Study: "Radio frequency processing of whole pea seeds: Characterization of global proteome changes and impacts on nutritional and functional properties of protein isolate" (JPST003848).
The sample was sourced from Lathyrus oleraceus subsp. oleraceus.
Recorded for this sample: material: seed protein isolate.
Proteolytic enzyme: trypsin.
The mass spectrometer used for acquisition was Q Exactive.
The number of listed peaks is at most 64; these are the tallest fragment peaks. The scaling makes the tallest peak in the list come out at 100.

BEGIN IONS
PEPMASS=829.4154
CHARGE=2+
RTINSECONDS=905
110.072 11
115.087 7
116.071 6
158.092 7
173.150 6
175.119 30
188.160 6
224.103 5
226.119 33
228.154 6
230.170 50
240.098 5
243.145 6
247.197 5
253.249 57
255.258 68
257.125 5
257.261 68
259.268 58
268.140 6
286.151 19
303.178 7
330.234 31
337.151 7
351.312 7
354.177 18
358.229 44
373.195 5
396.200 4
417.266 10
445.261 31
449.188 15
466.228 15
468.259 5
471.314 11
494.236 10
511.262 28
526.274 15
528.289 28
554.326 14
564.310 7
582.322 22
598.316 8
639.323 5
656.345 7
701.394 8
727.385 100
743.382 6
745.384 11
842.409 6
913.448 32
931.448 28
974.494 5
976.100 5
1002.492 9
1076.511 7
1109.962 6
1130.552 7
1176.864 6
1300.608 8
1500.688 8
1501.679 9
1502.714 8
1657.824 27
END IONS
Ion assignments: no ion series assigned
Potential peptides: unassigned
Neutral mass: 1656.816 Da